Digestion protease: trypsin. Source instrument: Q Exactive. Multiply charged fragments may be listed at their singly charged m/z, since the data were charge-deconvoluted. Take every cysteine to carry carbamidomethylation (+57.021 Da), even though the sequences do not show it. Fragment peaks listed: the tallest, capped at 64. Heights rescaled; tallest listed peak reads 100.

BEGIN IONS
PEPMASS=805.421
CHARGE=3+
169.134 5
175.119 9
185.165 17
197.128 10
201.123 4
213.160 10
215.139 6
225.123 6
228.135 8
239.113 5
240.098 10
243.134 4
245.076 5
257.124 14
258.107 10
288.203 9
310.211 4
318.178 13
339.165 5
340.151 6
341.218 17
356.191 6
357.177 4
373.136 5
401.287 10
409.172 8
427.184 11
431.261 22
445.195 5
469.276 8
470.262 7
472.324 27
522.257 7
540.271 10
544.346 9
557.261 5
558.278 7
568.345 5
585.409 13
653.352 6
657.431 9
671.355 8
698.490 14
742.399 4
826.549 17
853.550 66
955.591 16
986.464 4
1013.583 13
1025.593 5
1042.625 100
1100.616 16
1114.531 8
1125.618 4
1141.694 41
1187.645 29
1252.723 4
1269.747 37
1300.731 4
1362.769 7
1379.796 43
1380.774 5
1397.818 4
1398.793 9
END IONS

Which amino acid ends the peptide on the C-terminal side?
Lysine, K.

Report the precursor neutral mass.
2413.241 Da, calculated as (m/z − 1.00728) × 3.

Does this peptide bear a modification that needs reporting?
Nope.

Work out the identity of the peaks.
y3+ +GNK (318.178); y4+ +L (431.261); y5+ +I (544.346); y6+ +L (657.431); y8+ +PV (853.550); y9+ +C (1013.583); y10+ +S (1100.616); y11+ +S (1187.645); y12+ +L (1300.731); b2+ +EL (243.134); b4+ +DS (445.195); b5+ +L (558.278); b6+ +L (671.355); b7+ +A (742.399); b9+ +DE (986.464); b10+ +Q (1114.531); b2-H2O+ (225.123); b3-H2O+ (340.151); b4-H2O+ (427.184); b5-H2O+ (540.271); b6-H2O+ (653.352); a2+ (215.139); int(PVL) (310.211); int(DEQ) (373.136)

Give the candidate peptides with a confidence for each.
- ELDSLLADEQLSSCPVLILGNK (confidence 99%)